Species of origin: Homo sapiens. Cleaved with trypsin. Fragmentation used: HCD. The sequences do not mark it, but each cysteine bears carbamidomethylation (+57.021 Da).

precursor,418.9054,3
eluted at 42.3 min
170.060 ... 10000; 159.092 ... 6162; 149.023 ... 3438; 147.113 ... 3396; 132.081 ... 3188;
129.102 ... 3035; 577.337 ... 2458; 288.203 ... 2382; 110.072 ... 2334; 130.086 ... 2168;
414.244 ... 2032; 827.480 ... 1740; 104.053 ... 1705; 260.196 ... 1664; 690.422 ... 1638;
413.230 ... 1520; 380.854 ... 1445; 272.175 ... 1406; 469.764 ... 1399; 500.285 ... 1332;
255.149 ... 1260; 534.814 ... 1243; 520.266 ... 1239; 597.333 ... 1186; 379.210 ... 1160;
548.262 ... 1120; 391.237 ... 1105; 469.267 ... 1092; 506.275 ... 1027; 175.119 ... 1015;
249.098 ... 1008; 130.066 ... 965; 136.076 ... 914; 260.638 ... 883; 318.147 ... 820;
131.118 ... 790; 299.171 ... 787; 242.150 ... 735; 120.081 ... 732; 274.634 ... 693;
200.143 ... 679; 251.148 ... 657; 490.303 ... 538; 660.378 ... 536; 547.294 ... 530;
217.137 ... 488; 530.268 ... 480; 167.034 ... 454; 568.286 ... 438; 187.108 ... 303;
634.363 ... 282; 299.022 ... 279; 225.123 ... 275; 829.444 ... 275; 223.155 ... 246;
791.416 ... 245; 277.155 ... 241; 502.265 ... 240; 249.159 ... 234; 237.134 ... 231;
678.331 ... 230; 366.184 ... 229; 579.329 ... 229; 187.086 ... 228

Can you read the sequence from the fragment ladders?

The precursor ion at m/z 418.9054 carries charge 3+, so its neutral mass is 1253.694 Da.

y series read C-terminus first; origin at water plus a proton (19.018):
y1 147.113: +128.095 = K
y2 260.196: +113.083 = L/I
y3 391.237: +131.041 = M
y4 490.303: +99.066 = V
y5 577.337: +87.034 = S
y6 690.422: +113.085 = L/I
y7 827.480: +137.058 = H
Gap between the last y ion and the whole peptide (MH+): 427.22 = an unassigned stretch

What the steps support is <gap 427.22>HLSVMLK; they leave the rest open. L is written for L/I.

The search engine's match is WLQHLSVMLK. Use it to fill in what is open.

The gap of 427.22 is WLQ, calculated 427.222.
The whole peptide comes to 1253.695 Da, against 1253.694 measured.

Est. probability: 99%
Assignments: y1+ 147.113 | y2+ 260.196 | y3+ 391.237 | y4+ 490.303 | y5+ 577.337 | y6+ 690.422 | y7+ 827.480 | y7++ 414.244 | y9++ 534.814 | y1-H2O+ 129.102 | y1-NH3+ 130.086 | y8-H2O++ 469.267 | y8-NH3++ 469.764 | b4-NH3+ 548.262 | b4-NH3++ 274.634 | a2+ 272.175 | precursor-NH3+++ 413.230 | int(SV) 187.108 | int(HL-CO) 223.155 | int(LQ) 242.150 | int(HL) 251.148 | int(SVM) 318.147 | int(LQH) 379.210 | imm(M) 104.053 | imm(H) 110.072 | imm(W) 159.092